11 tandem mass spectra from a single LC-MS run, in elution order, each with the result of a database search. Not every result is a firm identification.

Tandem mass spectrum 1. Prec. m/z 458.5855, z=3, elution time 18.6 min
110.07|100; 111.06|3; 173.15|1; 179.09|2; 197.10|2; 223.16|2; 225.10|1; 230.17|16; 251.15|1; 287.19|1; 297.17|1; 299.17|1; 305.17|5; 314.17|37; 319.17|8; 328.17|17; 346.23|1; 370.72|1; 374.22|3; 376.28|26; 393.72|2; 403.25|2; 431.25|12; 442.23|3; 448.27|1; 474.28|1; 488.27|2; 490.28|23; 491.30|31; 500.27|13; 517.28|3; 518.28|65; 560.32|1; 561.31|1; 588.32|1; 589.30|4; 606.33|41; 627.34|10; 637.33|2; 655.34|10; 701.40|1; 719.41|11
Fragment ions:
110.07: immonium H
197.10: int SH-CO
223.16: int HL-CO
225.10: int SH
230.17: cleaved tag
251.15: int HL
287.19: b1
319.17: b5-H2O^2
328.17: b5^2
346.23: a2
374.22: b2
376.28: y1
403.25: a3
431.25: b3
442.23: b7^2
490.28: a4
491.30: y2
500.27: b4-H2O
518.28: b4
588.32: y3-H2O
589.30: y3-NH3
606.33: y3
627.34: a5
637.33: b5-H2O
655.34: b5
701.40: y4-H2O
719.41: y4
Proposed peptide: (+229.16)-GSGSHLN(+0.98)DK(+229.16) - high, 99%
Mods: a TMT 6/10/11-plex tag on the N-terminus, deamidation on N7 and a TMT 6/10/11-plex tag on K9; Intensity explained: 86%; Bonds covered: 8 of 8

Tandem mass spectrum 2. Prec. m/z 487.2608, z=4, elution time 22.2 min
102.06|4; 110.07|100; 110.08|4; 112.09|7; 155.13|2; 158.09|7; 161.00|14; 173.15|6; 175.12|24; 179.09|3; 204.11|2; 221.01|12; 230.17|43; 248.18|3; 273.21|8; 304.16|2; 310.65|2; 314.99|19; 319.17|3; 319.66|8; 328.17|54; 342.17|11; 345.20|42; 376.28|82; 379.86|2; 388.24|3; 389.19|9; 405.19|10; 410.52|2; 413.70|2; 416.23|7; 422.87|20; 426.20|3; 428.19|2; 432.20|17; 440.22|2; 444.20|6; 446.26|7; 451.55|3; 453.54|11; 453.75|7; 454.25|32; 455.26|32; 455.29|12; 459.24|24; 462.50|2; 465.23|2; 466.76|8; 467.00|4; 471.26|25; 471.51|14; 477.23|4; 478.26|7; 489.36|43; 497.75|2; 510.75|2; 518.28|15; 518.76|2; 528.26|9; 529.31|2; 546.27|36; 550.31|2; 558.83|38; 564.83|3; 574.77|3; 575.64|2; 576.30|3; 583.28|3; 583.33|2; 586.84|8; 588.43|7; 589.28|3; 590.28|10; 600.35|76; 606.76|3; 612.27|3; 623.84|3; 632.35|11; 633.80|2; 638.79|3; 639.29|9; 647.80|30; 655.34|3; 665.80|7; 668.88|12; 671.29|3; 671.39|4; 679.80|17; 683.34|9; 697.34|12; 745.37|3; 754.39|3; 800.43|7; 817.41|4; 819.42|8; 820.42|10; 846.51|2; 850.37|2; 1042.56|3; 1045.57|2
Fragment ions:
102.06: immonium E
110.07: immonium H
112.09: immonium R-NH3
230.17: cleaved tag
342.17: b4^2
345.20: b1
376.28: y1
410.52: b8^3
453.54: b9^3
459.24: b2
471.26: prec-CH4SO^4
471.51: prec-CH4SO^4 13C
489.36: y2
518.28: a3
528.26: b3-H2O
546.27: b3
550.31: y7-NH3^2
558.83: y7^2
588.43: y3
600.35: y8-CH4SO^2
606.76: b8-NH3^2
623.84: y8-NH3^2
632.35: y8^2
655.34: a4
671.29: b9-NH3^2
679.80: b9^2
683.34: b4
846.51: y5
Proposed peptide: (+229.16)-N(+0.98)NSHM(+15.99)NREEVIK(+229.16) - high, 98%
Mods: a TMT 6/10/11-plex tag on the N-terminus, deamidation on N1, oxidation on M5 and a TMT 6/10/11-plex tag on K12; Intensity explained: 54%; Bonds covered: 10 of 11

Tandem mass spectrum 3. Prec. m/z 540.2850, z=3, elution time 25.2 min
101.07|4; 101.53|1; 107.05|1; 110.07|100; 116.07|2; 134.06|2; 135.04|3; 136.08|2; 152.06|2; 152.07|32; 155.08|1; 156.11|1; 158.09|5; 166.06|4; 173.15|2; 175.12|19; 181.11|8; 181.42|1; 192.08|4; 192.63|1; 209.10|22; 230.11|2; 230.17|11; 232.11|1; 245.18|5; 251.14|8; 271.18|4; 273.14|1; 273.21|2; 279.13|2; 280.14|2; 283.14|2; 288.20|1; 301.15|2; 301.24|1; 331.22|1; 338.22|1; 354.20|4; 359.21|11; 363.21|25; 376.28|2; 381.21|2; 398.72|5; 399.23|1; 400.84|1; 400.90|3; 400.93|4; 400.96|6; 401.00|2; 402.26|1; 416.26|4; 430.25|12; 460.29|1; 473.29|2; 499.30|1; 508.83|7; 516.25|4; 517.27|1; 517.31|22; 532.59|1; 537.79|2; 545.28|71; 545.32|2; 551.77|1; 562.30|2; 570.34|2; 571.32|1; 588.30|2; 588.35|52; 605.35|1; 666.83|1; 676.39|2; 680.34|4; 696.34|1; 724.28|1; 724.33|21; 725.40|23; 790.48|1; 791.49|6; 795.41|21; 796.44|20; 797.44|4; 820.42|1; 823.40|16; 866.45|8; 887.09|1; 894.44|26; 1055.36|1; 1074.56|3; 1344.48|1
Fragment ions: none made
Proposed peptide: unidentified

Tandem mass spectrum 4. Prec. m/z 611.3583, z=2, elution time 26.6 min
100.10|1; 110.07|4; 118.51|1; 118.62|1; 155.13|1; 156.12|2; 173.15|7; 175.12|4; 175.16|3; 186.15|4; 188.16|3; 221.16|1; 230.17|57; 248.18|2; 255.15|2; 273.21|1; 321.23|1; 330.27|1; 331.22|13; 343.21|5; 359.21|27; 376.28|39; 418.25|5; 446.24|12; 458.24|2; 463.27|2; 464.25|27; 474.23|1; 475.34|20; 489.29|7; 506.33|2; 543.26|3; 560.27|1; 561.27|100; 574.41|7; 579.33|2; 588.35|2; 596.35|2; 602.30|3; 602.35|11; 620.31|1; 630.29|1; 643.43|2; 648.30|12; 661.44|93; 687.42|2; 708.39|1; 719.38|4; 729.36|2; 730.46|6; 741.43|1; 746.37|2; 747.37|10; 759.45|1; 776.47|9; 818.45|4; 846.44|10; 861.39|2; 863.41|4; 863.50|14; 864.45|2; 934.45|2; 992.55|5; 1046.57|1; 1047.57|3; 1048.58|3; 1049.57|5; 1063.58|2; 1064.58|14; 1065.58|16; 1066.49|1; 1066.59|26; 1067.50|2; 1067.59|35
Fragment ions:
230.17: cleaved tag
331.22: a1
359.21: b1
376.28: y1
418.25: a2
446.24: b2
475.34: y2
543.26: b3-H2O
561.27: b3
574.41: y3
602.35: prec-H2O^2
620.31: a4
630.29: b4-H2O
643.43: y4-H2O
648.30: b4
661.44: y4
719.38: a5
729.36: b5-H2O
747.37: b5
759.45: y5-NH3
776.47: y5
818.45: a6
846.44: b6
863.50: y6
Proposed peptide: (+229.16)-ESN(+0.98)SVVK(+229.16) - high, 99%
Mods: a TMT 6/10/11-plex tag on the N-terminus, deamidation on N3 and a TMT 6/10/11-plex tag on K7; Intensity explained: 67%; Bonds covered: 6 of 6

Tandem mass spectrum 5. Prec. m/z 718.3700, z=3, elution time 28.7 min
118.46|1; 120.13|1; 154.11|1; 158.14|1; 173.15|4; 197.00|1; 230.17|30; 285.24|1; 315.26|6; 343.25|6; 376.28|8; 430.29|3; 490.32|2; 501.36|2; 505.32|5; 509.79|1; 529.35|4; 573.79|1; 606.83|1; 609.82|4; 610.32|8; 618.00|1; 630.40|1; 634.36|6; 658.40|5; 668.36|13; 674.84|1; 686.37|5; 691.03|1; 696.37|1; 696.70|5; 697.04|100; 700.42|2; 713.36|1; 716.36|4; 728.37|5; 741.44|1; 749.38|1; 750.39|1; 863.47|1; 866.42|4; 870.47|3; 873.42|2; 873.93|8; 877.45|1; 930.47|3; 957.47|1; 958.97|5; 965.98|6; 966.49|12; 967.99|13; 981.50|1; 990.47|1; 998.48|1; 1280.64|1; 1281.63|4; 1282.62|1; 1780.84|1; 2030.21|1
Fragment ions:
230.17: cleaved tag
315.26: a1
343.25: b1
376.28: y1
430.29: b2
501.36: a3
505.32: y2
529.35: b3
609.82: y8^2
610.32: y8^2 13C
630.40: a4
634.36: y3
658.40: b4
696.70: prec-CH4SO^3
697.04: prec-CH4SO^3 13C
741.44: b5-CH4SO
749.38: y4
750.39: y4 13C
870.47: b6-CH4SO
877.45: y5
Proposed peptide: (+229.16)-ISVEM(+15.99)EGQRQDEEK(+229.16) selected as M+1 - high, 99%
Mods: a TMT 6/10/11-plex tag on the N-terminus, oxidation on M5 and a TMT 6/10/11-plex tag on K14; Intensity explained: 63%; Bonds covered: 10 of 13

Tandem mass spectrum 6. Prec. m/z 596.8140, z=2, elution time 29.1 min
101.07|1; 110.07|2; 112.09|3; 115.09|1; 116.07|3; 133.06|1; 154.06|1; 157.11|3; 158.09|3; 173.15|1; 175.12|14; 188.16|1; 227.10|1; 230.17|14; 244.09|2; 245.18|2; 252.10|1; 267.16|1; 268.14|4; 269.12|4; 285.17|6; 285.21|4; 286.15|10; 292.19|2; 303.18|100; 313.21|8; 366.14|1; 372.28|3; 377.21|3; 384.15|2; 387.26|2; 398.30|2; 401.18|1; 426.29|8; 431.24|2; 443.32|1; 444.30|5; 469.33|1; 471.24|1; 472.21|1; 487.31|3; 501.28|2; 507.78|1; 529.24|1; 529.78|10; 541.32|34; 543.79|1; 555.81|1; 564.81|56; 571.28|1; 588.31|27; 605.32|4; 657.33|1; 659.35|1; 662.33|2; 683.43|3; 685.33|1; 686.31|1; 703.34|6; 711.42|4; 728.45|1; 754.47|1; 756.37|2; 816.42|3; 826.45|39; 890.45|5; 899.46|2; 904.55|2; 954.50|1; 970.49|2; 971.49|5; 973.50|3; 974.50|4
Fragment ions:
101.07: immonium Q
112.09: immonium R-NH3
157.11: y1-H2O
158.09: y1-NH3
175.12: y1
230.17: cleaved tag
285.17: y2-H2O
286.15: y2-NH3
303.18: y2
377.21: b1
401.18: y3-NH3
426.29: b2-CH4SO
541.32: b3-CH4SO
564.81: prec-CH4SO^2
571.28: y5-NH3
588.31: y5
605.32: b3
662.33: b4
685.33: y6-H2O
686.31: y6-NH3
703.34: y6
711.42: b5-CH4SO
816.42: y7
826.45: b6-CH4SO
890.45: b6
Proposed peptide: (+229.16)-M(+15.99)LN(+0.98)GLDQR - high, 99%
Mods: a TMT 6/10/11-plex tag on the N-terminus, oxidation on M1 and deamidation on N3; Intensity explained: 76%; Bonds covered: 6 of 7

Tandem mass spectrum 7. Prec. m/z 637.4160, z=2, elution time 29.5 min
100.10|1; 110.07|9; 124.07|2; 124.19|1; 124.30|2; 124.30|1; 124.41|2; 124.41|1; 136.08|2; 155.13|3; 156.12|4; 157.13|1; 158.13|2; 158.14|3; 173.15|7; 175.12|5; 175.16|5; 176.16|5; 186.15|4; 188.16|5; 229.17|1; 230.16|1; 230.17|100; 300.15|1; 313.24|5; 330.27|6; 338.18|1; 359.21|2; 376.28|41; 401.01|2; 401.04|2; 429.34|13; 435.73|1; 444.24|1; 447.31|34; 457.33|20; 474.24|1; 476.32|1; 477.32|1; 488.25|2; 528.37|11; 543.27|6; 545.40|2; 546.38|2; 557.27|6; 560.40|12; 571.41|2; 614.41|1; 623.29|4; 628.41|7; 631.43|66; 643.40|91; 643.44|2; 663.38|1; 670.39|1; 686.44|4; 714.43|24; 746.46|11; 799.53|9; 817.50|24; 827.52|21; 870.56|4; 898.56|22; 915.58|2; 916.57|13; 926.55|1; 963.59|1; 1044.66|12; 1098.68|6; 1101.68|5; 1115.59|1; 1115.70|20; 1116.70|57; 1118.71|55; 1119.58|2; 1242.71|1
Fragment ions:
230.17: cleaved tag
300.15: int DAL
330.27: a1
376.28: y1
429.34: a2
447.31: y2
457.33: b2
528.37: b3
560.40: y3
614.41: y4-NH3
628.41: prec-H2O^2
631.43: y4
643.40: b4
686.44: a5
714.43: b5
746.46: y5
799.53: a6
817.50: y6
827.52: b6
870.56: a7
898.56: b7
916.57: y7
Proposed peptide: K(+229.16)VADALAK(+229.16) - medium, 75% or (+229.16)-KVADALAK(+229.16) - very low, 20%

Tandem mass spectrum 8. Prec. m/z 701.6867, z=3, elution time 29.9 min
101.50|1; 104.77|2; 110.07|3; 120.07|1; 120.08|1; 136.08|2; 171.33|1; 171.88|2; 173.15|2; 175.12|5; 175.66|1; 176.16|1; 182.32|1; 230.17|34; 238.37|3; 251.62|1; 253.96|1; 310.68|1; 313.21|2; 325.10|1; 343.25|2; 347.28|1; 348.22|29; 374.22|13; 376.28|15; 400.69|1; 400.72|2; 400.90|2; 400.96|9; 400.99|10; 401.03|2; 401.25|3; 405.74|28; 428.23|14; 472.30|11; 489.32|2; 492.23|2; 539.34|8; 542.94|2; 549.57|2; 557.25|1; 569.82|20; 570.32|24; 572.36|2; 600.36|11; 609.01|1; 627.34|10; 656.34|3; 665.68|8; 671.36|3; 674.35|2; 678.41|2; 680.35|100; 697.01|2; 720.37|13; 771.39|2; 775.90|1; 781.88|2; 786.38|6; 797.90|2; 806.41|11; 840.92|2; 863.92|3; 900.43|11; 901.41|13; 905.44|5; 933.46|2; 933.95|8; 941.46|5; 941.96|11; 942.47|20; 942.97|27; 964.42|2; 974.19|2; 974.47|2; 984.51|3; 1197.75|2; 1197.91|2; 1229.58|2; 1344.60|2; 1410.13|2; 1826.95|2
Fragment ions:
136.08: immonium Y
230.17: cleaved tag
348.22: y3^2
376.28: y1
405.74: y4^2
428.23: b2-CH4SO
492.23: b2
539.34: y2
570.32: y7^2
671.36: b5-CH4SO
678.41: y3-NH3
680.35: prec-CH4SO^3
720.37: y10^2
797.90: y12-NH3^2
806.41: y12^2
863.92: y13^2
900.43: b7-CH4SO
964.42: b7
1229.58: b10-CH4SO
Proposed peptide: (+229.16)-M(+15.99)DATANDITN(+0.98)DRYK(+229.16) - medium, 75% or (+229.16)-M(+15.99)DATAN(+0.98)DITNDRYK(+229.16) - very low, 20%

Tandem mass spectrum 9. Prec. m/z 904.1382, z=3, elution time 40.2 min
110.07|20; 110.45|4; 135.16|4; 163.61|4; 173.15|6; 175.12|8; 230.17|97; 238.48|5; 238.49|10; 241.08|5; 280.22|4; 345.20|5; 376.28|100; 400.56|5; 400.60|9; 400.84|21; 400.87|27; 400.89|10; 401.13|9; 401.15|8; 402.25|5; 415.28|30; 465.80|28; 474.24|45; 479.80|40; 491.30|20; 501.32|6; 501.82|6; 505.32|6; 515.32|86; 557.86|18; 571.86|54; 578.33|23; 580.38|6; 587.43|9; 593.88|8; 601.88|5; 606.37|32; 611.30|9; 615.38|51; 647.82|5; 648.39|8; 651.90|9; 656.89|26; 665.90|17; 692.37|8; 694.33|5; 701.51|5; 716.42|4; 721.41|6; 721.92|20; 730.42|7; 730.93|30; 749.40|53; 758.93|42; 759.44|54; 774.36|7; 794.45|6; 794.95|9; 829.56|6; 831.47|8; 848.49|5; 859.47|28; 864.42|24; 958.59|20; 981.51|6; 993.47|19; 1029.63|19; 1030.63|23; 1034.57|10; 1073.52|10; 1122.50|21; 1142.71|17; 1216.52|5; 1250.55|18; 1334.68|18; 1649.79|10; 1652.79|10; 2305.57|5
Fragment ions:
230.17: cleaved tag
376.28: y1
415.28: b3^2
479.80: b4^2
491.30: y2
515.32: b5^2
571.86: b6^2
578.33: y3
587.43: b1
606.37: b7-H2O^2
615.38: b7^2
656.89: b8-H2O^2
665.90: b8^2
692.37: y4
721.41: b9-H2O^2
721.92: b9-NH3^2
730.42: b9^2
730.93: b9^2 13C
749.40: y5
758.93: b10^2
759.44: b10^2 13C
794.45: b11^2
794.95: b11^2 13C
829.56: b3
864.42: y6
958.59: b4
993.47: y7
1029.63: b5
1030.63: b5 13C
1122.50: y8
1142.71: b6
1250.55: y10
Proposed peptide: (+229.16)-K(+229.16)LEEALSTEGAEEN(+0.98)GNSDK(+229.16) selected as M+1 - fairly high, 90%
Mods: a TMT 6/10/11-plex tag on the N-terminus, a TMT 6/10/11-plex tag on K1, deamidation on N14 and a TMT 6/10/11-plex tag on K19; Intensity explained: 68%; Bonds covered: 17 of 18

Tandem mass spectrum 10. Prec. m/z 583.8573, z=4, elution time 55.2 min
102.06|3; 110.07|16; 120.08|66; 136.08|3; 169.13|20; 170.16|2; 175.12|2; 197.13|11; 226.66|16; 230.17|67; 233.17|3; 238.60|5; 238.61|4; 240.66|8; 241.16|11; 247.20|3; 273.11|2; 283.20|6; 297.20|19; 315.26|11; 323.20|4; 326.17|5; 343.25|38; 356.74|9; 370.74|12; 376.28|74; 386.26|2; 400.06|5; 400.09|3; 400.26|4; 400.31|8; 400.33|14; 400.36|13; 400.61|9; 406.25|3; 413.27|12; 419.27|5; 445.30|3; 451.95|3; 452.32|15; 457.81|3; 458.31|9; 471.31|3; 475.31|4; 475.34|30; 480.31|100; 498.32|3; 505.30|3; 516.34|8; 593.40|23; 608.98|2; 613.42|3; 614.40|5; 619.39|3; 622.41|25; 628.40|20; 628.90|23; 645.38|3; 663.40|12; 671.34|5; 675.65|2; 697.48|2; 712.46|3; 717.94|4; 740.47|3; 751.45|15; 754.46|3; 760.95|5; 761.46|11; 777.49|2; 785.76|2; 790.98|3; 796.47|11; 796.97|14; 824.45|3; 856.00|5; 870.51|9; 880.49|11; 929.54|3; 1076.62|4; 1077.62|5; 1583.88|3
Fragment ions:
102.06: immonium E
110.07: immonium H
120.08: immonium F
169.13: int PV-CO
197.13: int PV
230.17: cleaved tag
240.66: b2^2
297.20: b3^2
315.26: a1
326.17: int PVE
343.25: b1
370.74: b4^2
376.28: y1
406.25: b5^2
419.27: b7^3
445.30: int SK(+229.16)
452.32: a2
475.34: y2
480.31: b2
498.32: int ASK(+229.16)-H2O
516.34: int ASK(+229.16)
593.40: b3
619.39: b7-H2O^2
622.41: y3
628.40: b7^2
628.90: b7^2 13C
663.40: int FASK(+229.16)
717.94: b9-NH3^2
740.47: b4
751.45: y4
760.95: y9^2
761.46: y9^2 13C
790.98: b10^2
796.47: y10^2
796.97: y10^2 13C
880.49: y5
1076.62: y7
1077.62: y7 13C
Proposed peptide: (+229.16)-LHIFASK(+229.16)PVEEFVK(+229.16) selected as M+1 - high, 99%
Mods: a TMT 6/10/11-plex tag on the N-terminus, a TMT 6/10/11-plex tag on K7 and a TMT 6/10/11-plex tag on K14; Intensity explained: 76%; Bonds covered: 11 of 13

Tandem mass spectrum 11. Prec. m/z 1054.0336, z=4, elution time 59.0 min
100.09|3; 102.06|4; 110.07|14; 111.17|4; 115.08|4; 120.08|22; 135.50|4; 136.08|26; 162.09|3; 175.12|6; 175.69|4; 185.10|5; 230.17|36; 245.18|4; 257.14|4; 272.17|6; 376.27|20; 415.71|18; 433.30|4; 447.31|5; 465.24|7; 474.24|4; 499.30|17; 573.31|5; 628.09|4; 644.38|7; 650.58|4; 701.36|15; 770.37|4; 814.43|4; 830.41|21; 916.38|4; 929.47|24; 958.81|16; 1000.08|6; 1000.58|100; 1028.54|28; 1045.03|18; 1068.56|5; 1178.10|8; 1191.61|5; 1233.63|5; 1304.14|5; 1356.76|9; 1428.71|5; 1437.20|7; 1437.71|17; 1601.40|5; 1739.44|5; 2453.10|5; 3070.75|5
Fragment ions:
102.06: immonium E
110.07: immonium H
120.08: immonium F
136.08: immonium Y
175.12: y1
230.17: cleaved tag
272.17: y2
474.24: b2
499.30: y4
573.31: b3
701.36: b4
814.43: y7
830.41: b5
929.47: b6
1028.54: b7
1068.56: y16-NH3^2
1191.61: b8
Proposed peptide: (+229.16)-DEVQEVVYFPAVDHEAESK(+229.16)VEC(+57.02)TYISIDQVPR selected as M+3 - fairly high, 90%
Mods: a TMT 6/10/11-plex tag on the N-terminus, a TMT 6/10/11-plex tag on K19 and carbamidomethylation on C22; Intensity explained: 42%; Bonds covered: 11 of 31

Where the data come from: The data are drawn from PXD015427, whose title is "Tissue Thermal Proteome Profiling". organism=Rattus norvegicus. Thermal proteome profiling is applied to tissues from animals dosed with the histone deacetylase inhibitor panobinostat, and to whole blood, to map proteome-wide thermal stability and organ-specific target and off-target engagement. Samples heated across a temperature range are multiplexed with TMT10 labels, so each run holds several temperature points. Heated tissue or blood lysates processed with modified SP3, trypsin digestion, TMT10 labelling; shotgun LC-MS/MS on Q Exactive and Orbitrap Fusion Lumos. Enzyme: trypsin. Dissociation method: HCD.